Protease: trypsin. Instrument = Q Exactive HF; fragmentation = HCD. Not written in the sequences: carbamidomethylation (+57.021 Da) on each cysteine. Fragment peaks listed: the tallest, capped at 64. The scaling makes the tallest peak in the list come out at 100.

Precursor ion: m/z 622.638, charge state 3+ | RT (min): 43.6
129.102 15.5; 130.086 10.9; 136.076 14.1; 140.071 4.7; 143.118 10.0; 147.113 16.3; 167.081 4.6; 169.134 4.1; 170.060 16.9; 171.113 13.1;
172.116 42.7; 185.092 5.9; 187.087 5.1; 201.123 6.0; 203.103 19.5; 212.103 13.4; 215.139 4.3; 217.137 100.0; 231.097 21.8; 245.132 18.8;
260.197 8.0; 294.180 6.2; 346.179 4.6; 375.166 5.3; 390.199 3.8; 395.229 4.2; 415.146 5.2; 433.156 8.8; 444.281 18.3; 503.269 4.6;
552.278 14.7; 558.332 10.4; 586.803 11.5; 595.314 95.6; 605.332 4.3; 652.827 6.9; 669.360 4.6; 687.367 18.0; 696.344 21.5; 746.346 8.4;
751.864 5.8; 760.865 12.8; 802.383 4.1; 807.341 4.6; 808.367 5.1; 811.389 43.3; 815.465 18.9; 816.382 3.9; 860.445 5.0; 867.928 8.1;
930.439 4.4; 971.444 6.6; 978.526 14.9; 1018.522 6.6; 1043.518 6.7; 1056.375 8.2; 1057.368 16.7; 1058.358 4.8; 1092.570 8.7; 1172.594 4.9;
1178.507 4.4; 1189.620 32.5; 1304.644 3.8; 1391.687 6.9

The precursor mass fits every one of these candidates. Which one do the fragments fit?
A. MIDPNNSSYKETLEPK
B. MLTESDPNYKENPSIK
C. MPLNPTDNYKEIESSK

B; MLTESDPNYKENPSIK.

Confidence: near certain
What each peak is: 129.102 = y1-H2O; 130.086 = y1-NH3; 136.076 = imm Y; 147.113 = y1; 167.081 = internal-PS-H2O; 185.092 = internal-PS; 201.123 = internal-SI; 203.103 = internal-TE-CO; 212.103 = internal-PN; 215.139 = internal-LT; 217.137 = a2; 231.097 = internal-TE; 245.132 = b2; 260.197 = y2; 346.179 = b3; 375.166 = internal-PNY; 433.156 = internal-TESD; 444.281 = y4; 586.803 = y10-NH3++; 595.314 = y10++; 652.827 = y11++; 669.360 = y6-H2O; 687.367 = y6; 696.344 = y12++; 746.346 = internal-PNYKEN; 751.864 = y13-H2O++; 760.865 = y13++; 802.383 = y14-H2O++; 811.389 = y14++; 815.465 = y7; 867.928 = y15++; 978.526 = y8; 1092.570 = y9; 1172.594 = y10-NH3; 1189.620 = y10; 1304.644 = y11; 1391.687 = y12